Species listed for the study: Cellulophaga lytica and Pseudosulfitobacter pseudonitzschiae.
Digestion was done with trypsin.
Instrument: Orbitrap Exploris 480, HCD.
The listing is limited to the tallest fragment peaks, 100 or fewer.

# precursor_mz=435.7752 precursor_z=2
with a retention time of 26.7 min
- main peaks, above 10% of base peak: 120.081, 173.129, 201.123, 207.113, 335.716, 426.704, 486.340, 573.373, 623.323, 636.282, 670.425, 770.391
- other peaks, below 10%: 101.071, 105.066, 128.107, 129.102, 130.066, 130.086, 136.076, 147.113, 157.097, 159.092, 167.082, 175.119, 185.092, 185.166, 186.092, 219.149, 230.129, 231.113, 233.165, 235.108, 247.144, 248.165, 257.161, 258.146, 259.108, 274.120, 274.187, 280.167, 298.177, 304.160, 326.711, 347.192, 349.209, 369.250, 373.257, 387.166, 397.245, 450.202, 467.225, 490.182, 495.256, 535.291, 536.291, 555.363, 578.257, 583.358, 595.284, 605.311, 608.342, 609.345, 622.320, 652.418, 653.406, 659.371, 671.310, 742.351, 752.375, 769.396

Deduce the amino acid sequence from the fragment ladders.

The precursor has m/z 435.7752 and charge 2+, which gives a neutral mass of 869.536 Da.

Reading from the C-terminal end, the y series starts at water plus a proton (19.018):
y1 175.119: +156.101 = R
y2 274.187: +99.068 = V
y3 373.257: +99.070 = V
y4 486.340: +113.083 = L/I
y5 573.373: +87.033 = S
y6 670.425: +97.052 = P
Difference between MH+ and the last y ion: 200.12 = a gap that fits L/I + S, or T + V (order open)

For the b series, read from the N-terminus and start from a proton (1.007):
b2 201.123: +200.116 = a gap that fits L/I + S, or T + V (order open)
b3 298.177: +97.054 = P

That gives (200.116 Da)PSLVVR; these steps do not settle the rest. Leu and Ile weigh the same, so both are written L.

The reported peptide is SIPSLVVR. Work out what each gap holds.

200.116 Da is SI, whose residues add up to 200.116.
The peptide's calculated mass is 869.533 Da.

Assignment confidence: confident
Peaks accounted for: 670.425 [y6], 335.716 [y6²⁺], 173.129 [a2], 573.373 [y5], 486.340 [y4], 201.123 [b2], 175.119 [y1], 373.257 [y3], 185.092 [int. PS], 157.097 [int. PS-CO], 298.177 [b3], 397.245 [int. PSLV], 653.406 [y6-NH3], 280.167 [b3-H2O], 274.187 [y2], 555.363 [y5-H2O], 652.418 [y6-H2O], 326.711 [y6-H2O²⁺], 257.161 [y2-NH3], 167.082 [int. PS-H2O]